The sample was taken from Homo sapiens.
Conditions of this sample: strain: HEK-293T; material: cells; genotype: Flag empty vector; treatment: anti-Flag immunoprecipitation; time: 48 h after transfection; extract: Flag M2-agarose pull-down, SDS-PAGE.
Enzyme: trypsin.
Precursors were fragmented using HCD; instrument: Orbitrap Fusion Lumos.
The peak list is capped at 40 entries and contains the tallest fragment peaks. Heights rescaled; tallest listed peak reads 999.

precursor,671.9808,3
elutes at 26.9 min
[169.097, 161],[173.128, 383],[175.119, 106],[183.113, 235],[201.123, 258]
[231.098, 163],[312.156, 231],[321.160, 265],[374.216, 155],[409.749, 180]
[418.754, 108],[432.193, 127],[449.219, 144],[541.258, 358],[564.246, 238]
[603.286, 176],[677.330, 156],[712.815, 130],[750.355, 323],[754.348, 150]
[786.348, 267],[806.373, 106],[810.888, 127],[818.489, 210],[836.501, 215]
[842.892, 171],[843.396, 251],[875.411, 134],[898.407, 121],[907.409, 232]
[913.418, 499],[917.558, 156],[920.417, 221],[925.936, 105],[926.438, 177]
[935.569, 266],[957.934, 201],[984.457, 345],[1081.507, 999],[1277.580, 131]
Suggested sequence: VTELFM[Oxidation]DNKNELDQC[Propionamide]K
Reliability: moderate
Observed mass: 2012.921 Da
Assignments: a2 (173.128) | b2-H2O (183.113) | b2 (201.123) | TE internal (231.098) | b3-H2O (312.156) | y2 (321.160) | y3-NH3 (432.193) | y3 (449.219) | y4 (564.246) | y5 (677.330) | y11++ (712.815) | y12-CH4SO++ (754.348) | y12++ (786.348) | y6 (806.373) | y13-CH4SO++ (810.888) | y13++ (842.892) | y13++ 13C (843.396) | y14-CH4SO++ (875.411) | y14-H2O++ (898.407) | y14++ (907.409) | y7 (920.417) | y15-CH4SO++ (925.936) | y15-CH4SO++ 13C (926.438) | y15++ (957.934) | y10 (1277.580)